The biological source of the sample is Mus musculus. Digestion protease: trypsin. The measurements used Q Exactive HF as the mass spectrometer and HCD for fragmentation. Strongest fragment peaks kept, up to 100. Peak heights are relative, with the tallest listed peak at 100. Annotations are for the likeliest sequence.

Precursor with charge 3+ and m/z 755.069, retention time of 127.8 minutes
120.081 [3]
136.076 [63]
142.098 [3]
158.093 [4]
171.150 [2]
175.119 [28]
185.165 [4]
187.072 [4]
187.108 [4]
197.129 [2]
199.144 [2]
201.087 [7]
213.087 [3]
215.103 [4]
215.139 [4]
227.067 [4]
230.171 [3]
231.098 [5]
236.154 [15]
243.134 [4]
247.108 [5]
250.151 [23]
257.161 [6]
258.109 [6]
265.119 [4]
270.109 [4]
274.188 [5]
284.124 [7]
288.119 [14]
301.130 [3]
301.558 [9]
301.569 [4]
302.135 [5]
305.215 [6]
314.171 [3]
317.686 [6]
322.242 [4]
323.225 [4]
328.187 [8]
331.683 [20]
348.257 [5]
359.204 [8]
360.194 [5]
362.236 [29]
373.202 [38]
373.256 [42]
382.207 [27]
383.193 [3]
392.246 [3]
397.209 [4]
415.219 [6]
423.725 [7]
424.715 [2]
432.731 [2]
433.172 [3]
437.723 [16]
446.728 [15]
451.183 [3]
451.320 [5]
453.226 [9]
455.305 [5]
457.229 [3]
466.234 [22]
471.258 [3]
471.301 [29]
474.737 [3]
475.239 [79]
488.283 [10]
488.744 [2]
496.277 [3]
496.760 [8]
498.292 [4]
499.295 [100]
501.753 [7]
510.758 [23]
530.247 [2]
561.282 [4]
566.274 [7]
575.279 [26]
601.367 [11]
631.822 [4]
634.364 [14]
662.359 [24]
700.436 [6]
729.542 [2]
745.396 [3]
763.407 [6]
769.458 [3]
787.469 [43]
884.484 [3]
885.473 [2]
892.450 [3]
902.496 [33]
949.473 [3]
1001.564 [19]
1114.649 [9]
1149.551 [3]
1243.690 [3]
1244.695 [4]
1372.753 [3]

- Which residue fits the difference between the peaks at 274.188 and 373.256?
  The gap amounts to 99.068; the matching residue is valine (V) at residue mass 99.068.

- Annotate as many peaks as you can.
  175.119 -> y1 +R, 274.188 -> y2 +V, 373.256 -> y3 +V, 488.283 -> y4 +D, 601.367 -> y5 +L, 700.436 -> y6 +V, 787.469 -> y7 +S, 902.496 -> y8 +D, 1001.564 -> y9 +V, 1114.649 -> y10 +L, 1243.690 -> y11 +E, 362.236 -> b1 +(+304.21)-G, 499.295 -> b2 +H, 250.151 -> b2++, 662.359 -> b3 +Y, 331.683 -> b3++, 763.407 -> b4 +T, 382.207 -> b4++, 892.450 -> b5 +E, 446.728 -> b5++, 949.473 -> b6 +G, 475.239 -> b6++, 510.758 -> b7++ +A, 1149.551 -> b8 +E, 575.279 -> b8++, 631.822 -> b9++ +L, 158.093 -> y1-NH3, 257.161 -> y2-NH3, 471.258 -> y4-NH3, 769.458 -> y7-H2O, 884.484 -> y8-H2O, 885.473 -> y8-NH3, 745.396 -> b4-H2O, 373.202 -> b4-H2O++, 437.723 -> b5-H2O++, 466.234 -> b6-H2O++, 501.753 -> b7-H2O++, 566.274 -> b8-H2O++, 471.301 -> a2, 634.364 -> a3, 171.150 -> VV-CO internal, 187.072 -> EG internal, 187.108 -> SV internal, 199.144 -> VV internal, 201.087 -> AE internal, 213.087 -> TE-H2O internal, 215.103 -> VD internal, 215.139 -> EL-CO internal, 231.098 -> TE internal, 243.134 -> EL internal, 247.108 -> YT-H2O internal, 258.109 -> EGA internal, 265.119 -> YT internal, 270.109 -> TEG-H2O internal, 284.124 -> VDS-H2O internal, 288.119 -> TEG internal, 301.130 -> HY internal, 302.135 -> VDS internal, 314.171 -> AEL internal, 328.187 -> LVD internal, 415.219 -> LVDS internal, 451.183 -> YTEG internal, 457.229 -> ELVD internal, 136.076 -> Y immonium, 305.215 -> tag ion, 1244.695 -> y11 iso1

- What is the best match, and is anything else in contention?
  (+304.21)-GHYTEGAELVDSVLDVVR
Confidence: very high

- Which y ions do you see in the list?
  y1, y2, y3, y4, y5, y6, y7, y8, y9, y10 and y11.

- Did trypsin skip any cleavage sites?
  Zero.